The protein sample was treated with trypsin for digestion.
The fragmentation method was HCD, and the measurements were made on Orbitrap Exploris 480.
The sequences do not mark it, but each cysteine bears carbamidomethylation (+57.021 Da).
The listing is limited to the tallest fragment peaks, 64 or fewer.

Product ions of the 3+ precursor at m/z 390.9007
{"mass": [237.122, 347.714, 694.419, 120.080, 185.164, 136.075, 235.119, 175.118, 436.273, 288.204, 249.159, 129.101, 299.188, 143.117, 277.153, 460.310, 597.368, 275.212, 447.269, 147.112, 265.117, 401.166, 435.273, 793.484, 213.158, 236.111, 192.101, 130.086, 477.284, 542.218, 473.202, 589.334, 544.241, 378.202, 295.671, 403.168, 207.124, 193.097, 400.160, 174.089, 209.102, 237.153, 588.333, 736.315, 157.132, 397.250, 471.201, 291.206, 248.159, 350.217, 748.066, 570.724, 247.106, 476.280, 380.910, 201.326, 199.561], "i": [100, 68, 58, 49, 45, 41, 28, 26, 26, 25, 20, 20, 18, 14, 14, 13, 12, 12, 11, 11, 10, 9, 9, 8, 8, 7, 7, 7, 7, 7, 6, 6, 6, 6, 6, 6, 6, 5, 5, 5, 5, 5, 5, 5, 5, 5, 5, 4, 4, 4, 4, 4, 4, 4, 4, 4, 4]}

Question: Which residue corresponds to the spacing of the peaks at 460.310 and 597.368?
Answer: Gap: 137.058 | Match: histidine (H) | Residue mass: 137.059

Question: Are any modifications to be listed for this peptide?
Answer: No, none.

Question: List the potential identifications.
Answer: TYLVPHIVTK
How sure: 99%
Other candidates: none

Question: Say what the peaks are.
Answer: 129.101: y1-H2O, 130.086: y1-NH3, 136.075: imm(Y), 147.112: y1, 185.164: LV-CO internal, 207.124: PH-CO internal, 213.158: LV internal, 235.119: PH internal, 237.122: a2, 247.106: b2-H2O, 248.159: y2, 249.159: YL-CO internal, 265.117: b2, 277.153: YL internal, 299.188: y5^2, 347.714: y6^2, 350.217: HIV internal, 378.202: b3, 397.250: y7^2, 447.269: LVPH internal, 460.310: y4, 597.368: y5, 694.419: y6, 793.484: y7

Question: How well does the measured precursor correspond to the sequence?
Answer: The expected m/z is 390.9009, making the error -0.5 ppm.

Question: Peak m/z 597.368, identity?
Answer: m/z 597.368 is assigned as y5, that is, the last 5 residues (HIVTK), charge 1+.